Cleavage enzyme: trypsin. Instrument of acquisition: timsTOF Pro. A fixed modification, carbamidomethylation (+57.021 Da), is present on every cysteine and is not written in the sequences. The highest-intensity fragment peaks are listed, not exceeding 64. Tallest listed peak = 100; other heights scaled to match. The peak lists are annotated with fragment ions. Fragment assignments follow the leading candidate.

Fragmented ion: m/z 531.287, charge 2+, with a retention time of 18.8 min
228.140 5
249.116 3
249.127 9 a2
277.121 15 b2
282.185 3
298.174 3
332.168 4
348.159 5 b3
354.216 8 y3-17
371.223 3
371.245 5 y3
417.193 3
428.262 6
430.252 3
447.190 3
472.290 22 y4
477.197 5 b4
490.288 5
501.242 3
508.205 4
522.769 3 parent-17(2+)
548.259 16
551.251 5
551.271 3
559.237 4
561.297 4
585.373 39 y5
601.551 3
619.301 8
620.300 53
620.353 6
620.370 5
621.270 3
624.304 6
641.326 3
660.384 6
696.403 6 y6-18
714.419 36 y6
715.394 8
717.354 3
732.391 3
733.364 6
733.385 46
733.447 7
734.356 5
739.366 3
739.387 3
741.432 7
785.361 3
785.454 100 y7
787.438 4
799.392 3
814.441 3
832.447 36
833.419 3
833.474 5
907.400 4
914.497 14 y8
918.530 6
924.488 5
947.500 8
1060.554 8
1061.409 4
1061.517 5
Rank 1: FEAEITPVR (almost certain, 99%)
Elemental formula: C48H76N12O15
Intensity explained: 43%
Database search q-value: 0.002
Cleavage: one end was not made by the enzyme
Order not fixed by the main ion series: P7-R9